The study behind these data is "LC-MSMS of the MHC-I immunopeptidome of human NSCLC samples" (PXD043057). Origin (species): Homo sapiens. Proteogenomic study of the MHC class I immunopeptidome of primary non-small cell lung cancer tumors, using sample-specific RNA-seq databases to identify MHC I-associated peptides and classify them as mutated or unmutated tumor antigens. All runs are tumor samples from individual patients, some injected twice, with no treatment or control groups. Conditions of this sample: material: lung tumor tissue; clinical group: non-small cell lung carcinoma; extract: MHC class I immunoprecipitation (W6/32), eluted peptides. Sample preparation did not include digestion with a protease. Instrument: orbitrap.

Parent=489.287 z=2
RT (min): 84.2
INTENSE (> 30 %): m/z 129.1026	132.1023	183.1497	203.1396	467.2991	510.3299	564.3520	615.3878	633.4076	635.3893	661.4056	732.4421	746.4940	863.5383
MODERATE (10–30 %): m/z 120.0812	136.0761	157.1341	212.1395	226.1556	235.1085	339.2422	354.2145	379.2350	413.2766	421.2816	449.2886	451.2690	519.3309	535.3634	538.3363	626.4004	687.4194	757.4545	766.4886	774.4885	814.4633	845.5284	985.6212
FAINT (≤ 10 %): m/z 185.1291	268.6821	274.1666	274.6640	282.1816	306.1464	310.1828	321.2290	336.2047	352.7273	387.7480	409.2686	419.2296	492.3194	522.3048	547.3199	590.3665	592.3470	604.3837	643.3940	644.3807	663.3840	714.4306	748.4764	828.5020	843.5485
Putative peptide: KPLPPTPDL
Certainty: 0.80
Explained peaks:
132.1023 → y1+
226.1556 → b2+
339.2422 → b3+
321.2290 → b3-H2O+
714.4306 → b7-NH3+